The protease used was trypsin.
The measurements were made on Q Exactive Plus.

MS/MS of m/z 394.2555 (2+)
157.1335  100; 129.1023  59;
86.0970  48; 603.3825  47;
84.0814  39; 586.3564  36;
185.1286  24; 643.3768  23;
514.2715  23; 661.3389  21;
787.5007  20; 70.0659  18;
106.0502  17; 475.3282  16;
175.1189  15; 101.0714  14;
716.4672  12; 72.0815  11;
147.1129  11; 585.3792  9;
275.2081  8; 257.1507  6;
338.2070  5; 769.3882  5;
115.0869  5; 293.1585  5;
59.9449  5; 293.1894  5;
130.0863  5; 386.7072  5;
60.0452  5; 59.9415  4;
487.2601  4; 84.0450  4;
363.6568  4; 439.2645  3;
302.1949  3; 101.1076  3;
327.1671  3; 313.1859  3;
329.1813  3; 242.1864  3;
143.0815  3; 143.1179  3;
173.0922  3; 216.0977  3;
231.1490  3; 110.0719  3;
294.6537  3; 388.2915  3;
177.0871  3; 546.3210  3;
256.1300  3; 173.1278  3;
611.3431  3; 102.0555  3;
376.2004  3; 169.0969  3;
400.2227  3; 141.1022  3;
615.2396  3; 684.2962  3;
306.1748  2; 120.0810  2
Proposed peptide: AIQSLKK, secure
Monoisotopic mass: 786.4963 Da; Matched intensity: 66%
Fragment assignments: 147.1129: y1 | 275.2081: y2 | 388.2915: y3 | 475.3282: y4 | 603.3825: y5 | 302.1949: y5^2+ | 716.4672: y6 | 185.1286: b2 | 313.1859: b3 | 400.2227: b4 | 129.1023: y1-H2O | 130.0863: y1-NH3 | 586.3564: y5-NH3 | 293.1894: y5-H2O^2+ | 157.1335: a2 | 787.5007: precursor | 216.0977: internal-QS | 242.1864: internal-LK | 329.1813: internal-IQS | 60.0452: Imm-S | 84.0450: Imm-Q-NH3 | 84.0814: Imm-K-NH3 | 86.0970: Imm-L/I | 101.0714: Imm-Q | 101.1076: Imm-K